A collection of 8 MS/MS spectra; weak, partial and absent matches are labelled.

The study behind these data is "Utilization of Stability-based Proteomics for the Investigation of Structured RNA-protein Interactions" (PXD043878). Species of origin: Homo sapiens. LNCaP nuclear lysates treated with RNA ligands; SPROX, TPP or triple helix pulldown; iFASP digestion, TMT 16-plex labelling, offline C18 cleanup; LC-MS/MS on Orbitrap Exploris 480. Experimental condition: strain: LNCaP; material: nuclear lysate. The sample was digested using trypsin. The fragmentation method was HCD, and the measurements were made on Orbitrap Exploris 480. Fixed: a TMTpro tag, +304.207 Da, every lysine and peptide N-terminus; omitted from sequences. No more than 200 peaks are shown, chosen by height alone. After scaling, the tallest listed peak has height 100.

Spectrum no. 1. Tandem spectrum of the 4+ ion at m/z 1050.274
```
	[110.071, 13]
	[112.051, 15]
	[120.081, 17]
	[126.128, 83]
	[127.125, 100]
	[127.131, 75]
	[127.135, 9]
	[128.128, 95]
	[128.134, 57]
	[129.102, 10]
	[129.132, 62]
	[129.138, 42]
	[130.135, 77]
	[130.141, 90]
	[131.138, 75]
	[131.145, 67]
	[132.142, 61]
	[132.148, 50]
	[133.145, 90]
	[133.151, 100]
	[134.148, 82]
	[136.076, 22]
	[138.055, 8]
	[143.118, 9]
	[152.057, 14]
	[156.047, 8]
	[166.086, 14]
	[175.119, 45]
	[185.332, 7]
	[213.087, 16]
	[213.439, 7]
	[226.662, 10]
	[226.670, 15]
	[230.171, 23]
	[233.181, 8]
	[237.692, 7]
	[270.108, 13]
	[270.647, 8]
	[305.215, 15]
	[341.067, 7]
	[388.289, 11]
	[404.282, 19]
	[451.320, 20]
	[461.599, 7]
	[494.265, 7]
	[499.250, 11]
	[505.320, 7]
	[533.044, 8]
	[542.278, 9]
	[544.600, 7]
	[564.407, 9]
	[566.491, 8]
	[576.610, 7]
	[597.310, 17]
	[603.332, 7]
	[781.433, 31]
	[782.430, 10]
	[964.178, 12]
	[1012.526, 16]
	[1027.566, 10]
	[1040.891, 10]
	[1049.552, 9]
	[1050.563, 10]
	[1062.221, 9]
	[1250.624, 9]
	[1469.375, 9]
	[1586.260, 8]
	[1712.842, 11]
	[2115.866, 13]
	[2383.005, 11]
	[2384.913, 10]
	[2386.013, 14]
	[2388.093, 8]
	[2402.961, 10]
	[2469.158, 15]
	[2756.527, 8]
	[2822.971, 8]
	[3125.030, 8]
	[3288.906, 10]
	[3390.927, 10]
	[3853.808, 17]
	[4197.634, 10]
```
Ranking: unknown

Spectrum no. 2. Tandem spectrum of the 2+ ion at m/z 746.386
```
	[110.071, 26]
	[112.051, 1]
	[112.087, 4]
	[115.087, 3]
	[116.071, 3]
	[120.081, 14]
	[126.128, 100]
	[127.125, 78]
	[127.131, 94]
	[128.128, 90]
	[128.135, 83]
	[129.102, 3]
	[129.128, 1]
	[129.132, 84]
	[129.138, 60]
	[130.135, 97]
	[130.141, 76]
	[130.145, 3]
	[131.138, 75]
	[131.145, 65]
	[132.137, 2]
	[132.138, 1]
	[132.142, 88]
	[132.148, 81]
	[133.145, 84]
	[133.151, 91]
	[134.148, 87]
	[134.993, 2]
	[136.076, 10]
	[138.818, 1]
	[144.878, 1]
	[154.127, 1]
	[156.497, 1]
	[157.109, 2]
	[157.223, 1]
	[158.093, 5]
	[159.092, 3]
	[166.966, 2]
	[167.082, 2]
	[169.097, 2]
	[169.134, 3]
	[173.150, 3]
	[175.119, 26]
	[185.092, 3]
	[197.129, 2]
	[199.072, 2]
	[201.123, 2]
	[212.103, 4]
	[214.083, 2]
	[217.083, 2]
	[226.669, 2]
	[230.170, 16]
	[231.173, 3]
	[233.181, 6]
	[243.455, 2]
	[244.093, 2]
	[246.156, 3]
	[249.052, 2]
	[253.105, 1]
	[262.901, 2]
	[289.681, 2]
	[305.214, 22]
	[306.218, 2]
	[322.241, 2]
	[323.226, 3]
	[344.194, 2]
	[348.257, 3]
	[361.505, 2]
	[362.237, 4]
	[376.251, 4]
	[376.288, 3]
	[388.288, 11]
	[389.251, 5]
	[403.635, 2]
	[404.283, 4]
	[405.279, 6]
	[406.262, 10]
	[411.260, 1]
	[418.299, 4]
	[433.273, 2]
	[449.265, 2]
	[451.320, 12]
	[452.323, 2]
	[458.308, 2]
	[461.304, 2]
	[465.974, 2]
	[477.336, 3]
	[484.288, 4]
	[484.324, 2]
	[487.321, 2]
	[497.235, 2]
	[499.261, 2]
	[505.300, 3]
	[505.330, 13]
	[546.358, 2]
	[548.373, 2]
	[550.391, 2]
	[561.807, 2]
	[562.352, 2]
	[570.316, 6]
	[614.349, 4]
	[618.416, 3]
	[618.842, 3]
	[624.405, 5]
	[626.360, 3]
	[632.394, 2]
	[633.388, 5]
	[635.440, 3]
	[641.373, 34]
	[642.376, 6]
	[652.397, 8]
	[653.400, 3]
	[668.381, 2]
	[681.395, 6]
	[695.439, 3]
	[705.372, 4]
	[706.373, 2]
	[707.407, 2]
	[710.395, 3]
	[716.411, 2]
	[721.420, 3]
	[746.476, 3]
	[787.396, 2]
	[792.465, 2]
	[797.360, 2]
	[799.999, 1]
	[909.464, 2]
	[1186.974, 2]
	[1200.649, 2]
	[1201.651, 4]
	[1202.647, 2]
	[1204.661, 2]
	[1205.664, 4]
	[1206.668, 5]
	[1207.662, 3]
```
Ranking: none found

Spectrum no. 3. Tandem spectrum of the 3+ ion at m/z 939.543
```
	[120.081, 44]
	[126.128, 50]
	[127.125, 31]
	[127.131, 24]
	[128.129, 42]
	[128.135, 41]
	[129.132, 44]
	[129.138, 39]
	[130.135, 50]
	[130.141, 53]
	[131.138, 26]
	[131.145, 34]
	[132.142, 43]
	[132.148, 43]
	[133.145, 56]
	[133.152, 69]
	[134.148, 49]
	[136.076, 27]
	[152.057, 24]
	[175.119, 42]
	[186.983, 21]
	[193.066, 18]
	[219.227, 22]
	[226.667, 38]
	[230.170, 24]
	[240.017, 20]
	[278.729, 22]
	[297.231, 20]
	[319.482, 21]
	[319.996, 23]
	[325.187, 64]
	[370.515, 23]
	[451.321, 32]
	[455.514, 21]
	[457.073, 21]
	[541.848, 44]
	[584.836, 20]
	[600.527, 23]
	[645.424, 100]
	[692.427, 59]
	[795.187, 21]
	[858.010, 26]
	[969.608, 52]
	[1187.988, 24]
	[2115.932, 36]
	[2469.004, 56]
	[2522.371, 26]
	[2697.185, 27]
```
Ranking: not identified

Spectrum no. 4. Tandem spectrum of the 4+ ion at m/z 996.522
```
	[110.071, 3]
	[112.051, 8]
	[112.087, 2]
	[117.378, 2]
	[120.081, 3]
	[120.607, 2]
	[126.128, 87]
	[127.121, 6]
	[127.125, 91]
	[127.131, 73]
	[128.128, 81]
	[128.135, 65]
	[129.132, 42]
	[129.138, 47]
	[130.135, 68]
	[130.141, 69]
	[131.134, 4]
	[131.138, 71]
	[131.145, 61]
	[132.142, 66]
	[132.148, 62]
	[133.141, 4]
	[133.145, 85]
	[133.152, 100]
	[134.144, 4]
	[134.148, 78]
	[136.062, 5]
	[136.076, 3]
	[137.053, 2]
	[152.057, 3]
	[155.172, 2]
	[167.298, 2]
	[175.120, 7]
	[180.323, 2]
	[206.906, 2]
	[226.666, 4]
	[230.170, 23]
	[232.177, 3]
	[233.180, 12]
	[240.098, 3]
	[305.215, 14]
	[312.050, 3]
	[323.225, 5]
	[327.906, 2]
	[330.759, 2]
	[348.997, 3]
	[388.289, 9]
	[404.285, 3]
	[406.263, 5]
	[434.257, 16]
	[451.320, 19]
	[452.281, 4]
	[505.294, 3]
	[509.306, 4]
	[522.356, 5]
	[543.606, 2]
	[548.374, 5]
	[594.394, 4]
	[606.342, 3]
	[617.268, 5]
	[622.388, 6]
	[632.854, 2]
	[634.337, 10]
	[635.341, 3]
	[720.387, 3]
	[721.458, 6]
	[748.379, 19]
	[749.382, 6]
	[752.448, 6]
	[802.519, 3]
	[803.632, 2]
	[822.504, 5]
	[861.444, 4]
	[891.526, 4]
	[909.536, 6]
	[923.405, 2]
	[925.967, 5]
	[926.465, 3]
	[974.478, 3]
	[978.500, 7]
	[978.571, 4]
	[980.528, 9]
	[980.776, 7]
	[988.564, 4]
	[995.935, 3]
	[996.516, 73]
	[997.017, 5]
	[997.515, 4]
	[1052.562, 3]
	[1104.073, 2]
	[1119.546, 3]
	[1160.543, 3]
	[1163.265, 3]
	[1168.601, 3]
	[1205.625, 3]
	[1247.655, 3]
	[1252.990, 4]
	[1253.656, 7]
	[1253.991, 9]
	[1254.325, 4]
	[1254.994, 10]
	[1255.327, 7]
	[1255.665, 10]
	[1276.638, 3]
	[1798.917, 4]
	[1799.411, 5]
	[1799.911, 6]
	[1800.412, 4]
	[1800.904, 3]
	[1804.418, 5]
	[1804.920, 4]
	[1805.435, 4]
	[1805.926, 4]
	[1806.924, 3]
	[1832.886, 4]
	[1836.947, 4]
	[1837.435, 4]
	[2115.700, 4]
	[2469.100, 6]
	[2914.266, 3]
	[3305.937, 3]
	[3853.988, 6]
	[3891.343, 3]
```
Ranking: no confident match

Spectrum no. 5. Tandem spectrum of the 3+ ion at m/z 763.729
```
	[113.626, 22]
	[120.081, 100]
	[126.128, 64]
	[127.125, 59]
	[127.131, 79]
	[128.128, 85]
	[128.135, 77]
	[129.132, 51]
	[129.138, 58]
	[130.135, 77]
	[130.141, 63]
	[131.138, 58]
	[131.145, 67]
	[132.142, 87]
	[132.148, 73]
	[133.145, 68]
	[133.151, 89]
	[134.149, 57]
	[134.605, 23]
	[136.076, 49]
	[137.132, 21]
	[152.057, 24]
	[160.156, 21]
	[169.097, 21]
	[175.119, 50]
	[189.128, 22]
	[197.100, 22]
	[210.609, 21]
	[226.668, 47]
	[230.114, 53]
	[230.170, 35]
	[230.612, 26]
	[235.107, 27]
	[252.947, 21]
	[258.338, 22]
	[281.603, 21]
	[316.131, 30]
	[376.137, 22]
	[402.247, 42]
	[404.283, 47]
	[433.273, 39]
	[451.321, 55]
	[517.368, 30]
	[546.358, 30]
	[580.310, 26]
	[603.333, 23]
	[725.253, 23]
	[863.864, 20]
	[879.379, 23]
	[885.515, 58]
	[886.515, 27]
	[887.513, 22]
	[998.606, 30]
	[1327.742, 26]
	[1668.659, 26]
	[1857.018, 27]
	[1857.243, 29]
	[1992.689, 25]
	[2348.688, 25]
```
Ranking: unassigned

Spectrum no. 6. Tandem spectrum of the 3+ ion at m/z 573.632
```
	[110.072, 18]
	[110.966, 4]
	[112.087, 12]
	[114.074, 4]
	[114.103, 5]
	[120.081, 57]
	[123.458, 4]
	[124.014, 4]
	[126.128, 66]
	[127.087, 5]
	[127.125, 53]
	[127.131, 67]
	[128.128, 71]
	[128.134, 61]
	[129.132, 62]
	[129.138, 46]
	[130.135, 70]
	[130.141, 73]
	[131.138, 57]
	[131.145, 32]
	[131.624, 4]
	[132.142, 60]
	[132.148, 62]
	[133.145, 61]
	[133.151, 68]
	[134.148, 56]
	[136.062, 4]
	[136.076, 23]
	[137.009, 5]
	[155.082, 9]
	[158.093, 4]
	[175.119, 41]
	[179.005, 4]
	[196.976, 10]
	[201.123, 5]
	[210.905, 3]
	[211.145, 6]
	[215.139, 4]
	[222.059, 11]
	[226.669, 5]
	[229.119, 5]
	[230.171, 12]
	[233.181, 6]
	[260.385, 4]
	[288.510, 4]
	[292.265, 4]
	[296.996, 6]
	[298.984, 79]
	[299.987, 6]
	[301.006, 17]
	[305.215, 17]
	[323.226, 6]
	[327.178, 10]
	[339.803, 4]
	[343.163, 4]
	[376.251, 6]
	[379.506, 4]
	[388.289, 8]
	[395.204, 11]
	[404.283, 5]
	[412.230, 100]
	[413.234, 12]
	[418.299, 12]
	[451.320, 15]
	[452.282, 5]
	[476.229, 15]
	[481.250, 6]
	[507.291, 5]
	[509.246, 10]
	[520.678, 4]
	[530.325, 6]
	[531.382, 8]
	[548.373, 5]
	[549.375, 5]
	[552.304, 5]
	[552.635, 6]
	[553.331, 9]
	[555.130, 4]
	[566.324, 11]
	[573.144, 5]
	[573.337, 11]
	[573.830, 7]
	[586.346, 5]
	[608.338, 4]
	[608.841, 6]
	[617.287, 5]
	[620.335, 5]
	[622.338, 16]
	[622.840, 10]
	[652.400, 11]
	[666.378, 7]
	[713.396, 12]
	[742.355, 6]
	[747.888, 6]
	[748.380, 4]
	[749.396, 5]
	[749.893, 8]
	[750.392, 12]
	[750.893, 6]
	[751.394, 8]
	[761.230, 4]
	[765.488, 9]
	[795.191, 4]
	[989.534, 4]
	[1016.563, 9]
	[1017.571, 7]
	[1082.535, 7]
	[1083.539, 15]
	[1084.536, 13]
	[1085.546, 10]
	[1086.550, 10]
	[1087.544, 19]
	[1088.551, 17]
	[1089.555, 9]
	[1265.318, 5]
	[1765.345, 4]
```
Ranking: no reliable match

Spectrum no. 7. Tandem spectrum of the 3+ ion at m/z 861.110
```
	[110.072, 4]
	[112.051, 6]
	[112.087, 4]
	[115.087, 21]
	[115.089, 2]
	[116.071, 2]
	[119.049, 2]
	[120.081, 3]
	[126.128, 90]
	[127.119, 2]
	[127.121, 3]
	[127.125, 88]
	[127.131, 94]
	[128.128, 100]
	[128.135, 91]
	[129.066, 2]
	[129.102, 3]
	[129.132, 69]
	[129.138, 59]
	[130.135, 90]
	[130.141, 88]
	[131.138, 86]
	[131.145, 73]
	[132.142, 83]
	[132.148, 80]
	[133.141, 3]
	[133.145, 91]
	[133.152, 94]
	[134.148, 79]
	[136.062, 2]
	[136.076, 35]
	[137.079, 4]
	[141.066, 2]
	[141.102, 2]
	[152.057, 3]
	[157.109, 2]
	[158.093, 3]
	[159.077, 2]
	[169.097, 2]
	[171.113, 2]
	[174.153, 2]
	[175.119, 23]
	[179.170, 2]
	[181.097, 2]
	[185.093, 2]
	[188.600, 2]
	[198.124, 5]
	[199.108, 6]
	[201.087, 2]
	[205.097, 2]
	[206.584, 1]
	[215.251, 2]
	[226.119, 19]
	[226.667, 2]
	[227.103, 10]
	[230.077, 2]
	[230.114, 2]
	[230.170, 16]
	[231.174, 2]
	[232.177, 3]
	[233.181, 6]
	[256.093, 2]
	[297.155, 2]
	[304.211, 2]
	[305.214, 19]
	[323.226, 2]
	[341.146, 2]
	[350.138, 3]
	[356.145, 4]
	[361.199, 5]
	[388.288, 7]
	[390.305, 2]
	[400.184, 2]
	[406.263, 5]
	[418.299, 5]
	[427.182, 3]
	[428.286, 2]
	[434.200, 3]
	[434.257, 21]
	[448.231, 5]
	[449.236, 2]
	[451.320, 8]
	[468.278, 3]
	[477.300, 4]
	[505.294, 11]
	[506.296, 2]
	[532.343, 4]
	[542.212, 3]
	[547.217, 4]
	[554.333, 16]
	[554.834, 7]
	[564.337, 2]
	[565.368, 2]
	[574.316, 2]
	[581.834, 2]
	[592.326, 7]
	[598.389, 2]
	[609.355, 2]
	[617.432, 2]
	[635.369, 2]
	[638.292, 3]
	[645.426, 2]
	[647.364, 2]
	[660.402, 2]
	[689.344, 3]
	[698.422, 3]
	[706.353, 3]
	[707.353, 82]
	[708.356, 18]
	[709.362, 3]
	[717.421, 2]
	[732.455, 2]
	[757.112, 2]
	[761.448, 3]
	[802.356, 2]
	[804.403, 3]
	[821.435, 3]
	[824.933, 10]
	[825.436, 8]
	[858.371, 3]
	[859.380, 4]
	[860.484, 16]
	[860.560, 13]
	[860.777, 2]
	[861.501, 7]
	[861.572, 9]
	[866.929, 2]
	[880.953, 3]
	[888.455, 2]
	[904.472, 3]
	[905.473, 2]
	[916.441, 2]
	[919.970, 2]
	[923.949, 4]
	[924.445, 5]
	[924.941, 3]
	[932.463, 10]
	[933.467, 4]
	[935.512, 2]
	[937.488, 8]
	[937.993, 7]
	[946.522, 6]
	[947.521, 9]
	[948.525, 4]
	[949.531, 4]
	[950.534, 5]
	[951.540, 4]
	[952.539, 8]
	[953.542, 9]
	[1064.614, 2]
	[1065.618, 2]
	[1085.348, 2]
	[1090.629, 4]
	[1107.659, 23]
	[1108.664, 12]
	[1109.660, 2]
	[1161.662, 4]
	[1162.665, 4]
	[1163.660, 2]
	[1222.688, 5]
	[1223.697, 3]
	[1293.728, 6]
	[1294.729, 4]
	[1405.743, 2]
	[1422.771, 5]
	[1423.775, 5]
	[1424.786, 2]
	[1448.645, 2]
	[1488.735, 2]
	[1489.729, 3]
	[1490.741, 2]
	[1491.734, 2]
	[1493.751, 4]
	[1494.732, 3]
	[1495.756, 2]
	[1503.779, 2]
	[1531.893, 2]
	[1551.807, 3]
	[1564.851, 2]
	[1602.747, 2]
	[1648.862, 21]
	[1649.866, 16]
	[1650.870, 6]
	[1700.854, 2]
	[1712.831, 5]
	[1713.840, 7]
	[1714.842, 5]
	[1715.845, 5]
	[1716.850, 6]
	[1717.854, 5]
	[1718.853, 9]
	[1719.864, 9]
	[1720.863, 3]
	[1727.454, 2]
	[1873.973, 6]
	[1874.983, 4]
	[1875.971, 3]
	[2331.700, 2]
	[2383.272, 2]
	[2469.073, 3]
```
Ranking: no reliable match

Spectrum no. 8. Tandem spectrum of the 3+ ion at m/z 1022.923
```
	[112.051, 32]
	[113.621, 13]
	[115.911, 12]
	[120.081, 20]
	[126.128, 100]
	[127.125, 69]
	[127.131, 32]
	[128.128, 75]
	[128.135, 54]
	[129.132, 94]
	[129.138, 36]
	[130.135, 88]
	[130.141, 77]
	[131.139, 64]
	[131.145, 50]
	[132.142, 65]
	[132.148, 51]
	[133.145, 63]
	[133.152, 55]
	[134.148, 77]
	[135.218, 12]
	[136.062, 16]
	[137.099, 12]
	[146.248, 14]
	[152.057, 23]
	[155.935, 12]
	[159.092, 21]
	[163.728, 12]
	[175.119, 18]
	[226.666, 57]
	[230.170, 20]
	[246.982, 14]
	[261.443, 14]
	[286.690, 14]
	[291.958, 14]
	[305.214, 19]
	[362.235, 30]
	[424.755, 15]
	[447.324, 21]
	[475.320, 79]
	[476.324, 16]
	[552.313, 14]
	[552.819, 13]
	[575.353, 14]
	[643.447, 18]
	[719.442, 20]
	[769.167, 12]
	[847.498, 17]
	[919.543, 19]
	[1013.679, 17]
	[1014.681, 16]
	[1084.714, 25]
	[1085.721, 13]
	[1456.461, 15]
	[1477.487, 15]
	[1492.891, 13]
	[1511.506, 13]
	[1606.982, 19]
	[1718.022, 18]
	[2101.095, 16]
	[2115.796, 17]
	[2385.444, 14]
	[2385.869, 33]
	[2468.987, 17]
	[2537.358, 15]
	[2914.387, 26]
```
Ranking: no peptide assigned